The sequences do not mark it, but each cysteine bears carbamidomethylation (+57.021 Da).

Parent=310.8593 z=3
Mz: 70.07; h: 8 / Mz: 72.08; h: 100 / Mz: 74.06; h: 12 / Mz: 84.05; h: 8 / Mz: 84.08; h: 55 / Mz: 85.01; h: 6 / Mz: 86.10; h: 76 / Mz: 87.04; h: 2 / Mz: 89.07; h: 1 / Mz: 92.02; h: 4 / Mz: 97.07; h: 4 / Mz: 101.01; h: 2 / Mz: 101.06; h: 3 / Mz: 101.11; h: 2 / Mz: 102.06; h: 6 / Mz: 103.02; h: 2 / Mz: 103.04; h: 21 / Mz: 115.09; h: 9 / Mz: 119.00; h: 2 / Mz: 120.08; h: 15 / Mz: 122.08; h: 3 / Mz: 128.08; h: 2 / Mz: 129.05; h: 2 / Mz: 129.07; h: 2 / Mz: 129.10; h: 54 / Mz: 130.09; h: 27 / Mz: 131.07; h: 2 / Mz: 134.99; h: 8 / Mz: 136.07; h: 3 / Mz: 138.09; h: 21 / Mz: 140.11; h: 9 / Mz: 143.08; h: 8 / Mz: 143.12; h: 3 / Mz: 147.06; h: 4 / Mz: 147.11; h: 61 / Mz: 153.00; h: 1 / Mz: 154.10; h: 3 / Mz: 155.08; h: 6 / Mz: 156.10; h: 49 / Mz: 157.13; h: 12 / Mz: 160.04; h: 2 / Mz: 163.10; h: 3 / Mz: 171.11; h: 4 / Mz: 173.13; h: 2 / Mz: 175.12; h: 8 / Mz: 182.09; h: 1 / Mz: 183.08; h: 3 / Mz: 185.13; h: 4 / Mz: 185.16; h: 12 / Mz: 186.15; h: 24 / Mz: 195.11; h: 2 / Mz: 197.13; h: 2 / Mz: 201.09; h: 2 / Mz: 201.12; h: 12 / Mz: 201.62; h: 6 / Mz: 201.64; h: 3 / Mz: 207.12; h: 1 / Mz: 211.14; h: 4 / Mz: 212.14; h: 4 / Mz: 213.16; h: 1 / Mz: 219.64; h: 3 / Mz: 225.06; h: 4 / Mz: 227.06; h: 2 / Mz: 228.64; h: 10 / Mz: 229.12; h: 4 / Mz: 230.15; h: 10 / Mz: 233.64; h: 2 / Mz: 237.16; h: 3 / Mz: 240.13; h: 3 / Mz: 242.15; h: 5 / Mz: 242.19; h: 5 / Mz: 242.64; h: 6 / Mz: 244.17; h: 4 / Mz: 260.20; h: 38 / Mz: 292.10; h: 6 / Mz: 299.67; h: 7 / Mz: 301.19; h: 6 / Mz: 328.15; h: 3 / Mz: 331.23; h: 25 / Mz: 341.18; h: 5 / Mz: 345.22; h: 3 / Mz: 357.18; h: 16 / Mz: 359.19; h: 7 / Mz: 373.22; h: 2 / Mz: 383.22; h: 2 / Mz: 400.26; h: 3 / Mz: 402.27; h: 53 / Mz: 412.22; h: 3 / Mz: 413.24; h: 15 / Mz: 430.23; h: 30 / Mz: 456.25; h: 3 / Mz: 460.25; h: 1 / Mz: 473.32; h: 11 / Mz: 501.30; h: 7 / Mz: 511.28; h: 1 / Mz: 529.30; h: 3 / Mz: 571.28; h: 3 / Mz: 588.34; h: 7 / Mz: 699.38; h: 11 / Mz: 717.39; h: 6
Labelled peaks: 72.08 is Imm-V, 74.06 is y1++, 84.05 is Imm-E-H2O, 84.08 is Imm-K-NH3, 86.10 is Imm-L/I, 101.11 is Imm-K, 102.06 is Imm-E, 115.09 is int AA-CO, 129.10 is y1-H2O, 130.09 is y1-NH3, 143.08 is int AA, 143.12 is int AV-CO, 147.11 is y1, 157.13 is int AL-CO, 171.11 is int AV, 185.13 is int AL, 201.64 is y4++, 212.14 is b2-H2O, 230.15 is b2, 242.15 is int AVA, 242.19 is y2-H2O, 260.20 is y2, 331.23 is y3, 341.18 is b3-H2O, 359.19 is b3, 402.27 is y4, 412.22 is b4-H2O, 430.23 is b4, 501.30 is a5, 511.28 is b5-H2O, 529.30 is b5
Ranking: {"TKEAVAALK": 0.99}
Theoretical neutral mass: 929.5546 Da
Bonds covered: 7 of 8
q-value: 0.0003
Observed mass: 929.556 Da
Residues the ladder does not order: T1-K2

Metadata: The study covers Chlamydomonas reinhardtii and Saccharomyces cerevisiae. The protease used was trypsin. Note that the instrument was Q Exactive HF. The peak lists were processed by MaxQuant, which moves fragments of known charge to their 1+ m/z.